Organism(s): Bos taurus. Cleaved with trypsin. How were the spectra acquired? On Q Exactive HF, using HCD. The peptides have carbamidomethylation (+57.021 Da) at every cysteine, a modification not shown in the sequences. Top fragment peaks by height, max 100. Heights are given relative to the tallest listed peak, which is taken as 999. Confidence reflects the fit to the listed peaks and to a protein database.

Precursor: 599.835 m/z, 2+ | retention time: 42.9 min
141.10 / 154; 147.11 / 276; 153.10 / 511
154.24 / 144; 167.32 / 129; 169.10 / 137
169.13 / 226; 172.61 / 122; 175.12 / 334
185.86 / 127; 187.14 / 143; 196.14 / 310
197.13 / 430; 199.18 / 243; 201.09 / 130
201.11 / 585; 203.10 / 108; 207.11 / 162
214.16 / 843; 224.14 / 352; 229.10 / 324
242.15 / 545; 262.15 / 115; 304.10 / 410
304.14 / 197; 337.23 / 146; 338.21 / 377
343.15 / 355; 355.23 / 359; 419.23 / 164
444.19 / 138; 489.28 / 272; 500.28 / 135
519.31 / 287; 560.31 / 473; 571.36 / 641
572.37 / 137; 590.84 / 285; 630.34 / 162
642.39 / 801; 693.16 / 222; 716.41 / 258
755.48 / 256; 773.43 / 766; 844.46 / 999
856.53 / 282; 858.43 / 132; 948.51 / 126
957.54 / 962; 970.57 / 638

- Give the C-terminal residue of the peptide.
  Arginine, i.e. R.

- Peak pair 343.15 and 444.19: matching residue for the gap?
  A gap of 101.04 fits threonine (T), residue mass 101.05.

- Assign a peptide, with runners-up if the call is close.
  PMNTLAPVVTR
Assignment confidence: 99%

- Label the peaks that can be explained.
  175.12 = y1; 201.11 = a2; 229.10 = b2; 343.15 = b3; 444.19 = b4; 571.36 = y5; 642.39 = y6; 755.48 = y7; 856.53 = y8; 970.57 = y9